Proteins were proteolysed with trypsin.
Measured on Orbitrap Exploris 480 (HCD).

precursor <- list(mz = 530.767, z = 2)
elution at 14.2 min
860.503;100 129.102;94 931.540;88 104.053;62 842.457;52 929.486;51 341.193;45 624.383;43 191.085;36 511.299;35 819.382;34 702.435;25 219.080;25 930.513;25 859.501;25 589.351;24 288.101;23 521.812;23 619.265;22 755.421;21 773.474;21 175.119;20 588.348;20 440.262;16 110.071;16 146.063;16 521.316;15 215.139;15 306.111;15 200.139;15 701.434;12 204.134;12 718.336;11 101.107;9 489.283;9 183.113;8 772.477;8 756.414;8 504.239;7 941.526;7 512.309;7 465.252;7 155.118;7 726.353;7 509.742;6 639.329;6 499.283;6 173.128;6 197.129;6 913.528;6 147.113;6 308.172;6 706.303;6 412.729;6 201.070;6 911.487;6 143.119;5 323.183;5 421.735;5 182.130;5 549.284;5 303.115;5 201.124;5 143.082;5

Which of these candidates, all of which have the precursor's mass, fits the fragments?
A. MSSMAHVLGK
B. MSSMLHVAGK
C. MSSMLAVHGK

Option C.

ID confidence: firm, 99%
Peak identities: 147.11: y1, 204.13: y2, 341.19: y3, 440.26: y4, 511.30: y5, 624.38: y6, 755.42: y7, 842.46: y8, 421.74: y8++, 929.49: y9, 465.25: y9++, 219.08: b2, 306.11: b3, 129.10: y1-H2O, 323.18: y3-H2O, 412.73: y8-H2O++, 201.07: b2-H2O, 288.10: b3-H2O, 191.09: a2, 308.17: int AVH, 101.11: Imm-K, 104.05: Imm-M, 110.07: Imm-H
Probably co-isolated: EITVDEEAR, 2+, precursor 531.26. Ions: 175.12: y1, 504.24: y4, 619.27: y5, 718.34: y6, 819.38: y7